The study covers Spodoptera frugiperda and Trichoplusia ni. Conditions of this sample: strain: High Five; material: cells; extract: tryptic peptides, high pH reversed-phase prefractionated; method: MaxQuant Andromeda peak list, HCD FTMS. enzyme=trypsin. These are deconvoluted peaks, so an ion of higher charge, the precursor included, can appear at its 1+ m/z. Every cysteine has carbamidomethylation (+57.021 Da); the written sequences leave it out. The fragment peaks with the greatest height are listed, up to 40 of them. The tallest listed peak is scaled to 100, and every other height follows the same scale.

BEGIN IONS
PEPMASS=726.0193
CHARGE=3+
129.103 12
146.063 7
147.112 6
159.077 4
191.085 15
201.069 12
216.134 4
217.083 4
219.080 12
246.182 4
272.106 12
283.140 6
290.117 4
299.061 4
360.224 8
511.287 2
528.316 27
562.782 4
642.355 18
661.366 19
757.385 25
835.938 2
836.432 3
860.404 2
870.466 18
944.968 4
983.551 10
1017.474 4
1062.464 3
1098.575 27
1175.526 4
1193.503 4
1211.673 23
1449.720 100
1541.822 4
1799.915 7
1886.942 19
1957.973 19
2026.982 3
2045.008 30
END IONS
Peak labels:
147.112 → y1 +K
246.182 → y2 +V
360.224 → y3 +N
216.134 → y4(2+) +A
528.316 → y5 +P
642.355 → y6 +N
757.385 → y7 +D
870.466 → y8 +L
983.551 → y9 +L
1098.575 → y10 +D
1211.673 → y11 +I
1541.822 → y14 +DSK
835.938 → y15(2+) +E
1799.915 → y16 +E
1886.942 → y17 +S
1957.973 → y18 +A
2045.008 → y19 +S
219.080 → b2 +MS
290.117 → b3 +A
1193.503 → b11
129.103 → y1-H2O
511.287 → y5-NH3
2026.982 → y19-H2O
201.069 → b2-H2O
272.106 → b3-H2O
191.085 → a2
159.077 → int SA
217.083 → int SE
283.140 → int NPA
836.432 → y15(2+) iso1
Top hit: MSASEEDSKIDLLDNPANVK
Estimated confidence: near certain
Other possibilities: none
Chemical formula: C90H150N24O36S
Calculated monoisotopic mass: 2175.0365 Da
Precursor error: -0.2 ppm
Cleavages seen: 17 of 19
Precursor neutral mass: 2175.036 Da
Stretches of unproven order: D7-K9